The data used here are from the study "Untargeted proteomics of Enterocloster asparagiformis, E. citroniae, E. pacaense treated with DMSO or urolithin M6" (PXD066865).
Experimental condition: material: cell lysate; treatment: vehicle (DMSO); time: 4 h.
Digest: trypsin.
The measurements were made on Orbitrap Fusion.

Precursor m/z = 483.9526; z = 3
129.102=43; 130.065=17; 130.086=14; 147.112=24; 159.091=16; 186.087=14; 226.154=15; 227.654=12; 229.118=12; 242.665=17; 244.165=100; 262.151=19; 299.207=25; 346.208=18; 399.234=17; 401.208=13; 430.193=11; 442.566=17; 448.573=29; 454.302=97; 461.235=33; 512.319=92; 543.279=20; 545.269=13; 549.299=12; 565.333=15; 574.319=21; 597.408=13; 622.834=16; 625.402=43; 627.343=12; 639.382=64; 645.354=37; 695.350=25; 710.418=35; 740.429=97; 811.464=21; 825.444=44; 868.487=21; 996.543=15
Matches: {"IRELLDAGQPLPK": "99%"}
Formula: C65H112N18O19; Calculated monoisotopic mass: 1448.8351 Da; Mass error: +0.6 ppm; Organism: [Clostridium] asparagiforme
Fragment annotation: 129.102 (y_1-H2O), 130.086 (y_1-NH3), 147.112 (y_1), 186.087 (internal GQ), 226.154 (y_2-H2O), 227.654 (y_4^2), 229.118 (internal LD), 244.165 (y_2), 399.234 (b_3), 454.302 (y_4), 512.319 (b_4), 565.333 (y_5-NH3), 597.408 (a_5), 625.402 (b_5), 639.382 (y_6), 710.418 (y_7), 740.429 (b_6), 811.464 (b_7), 825.444 (y_8), 868.487 (b_8), 996.543 (b_9)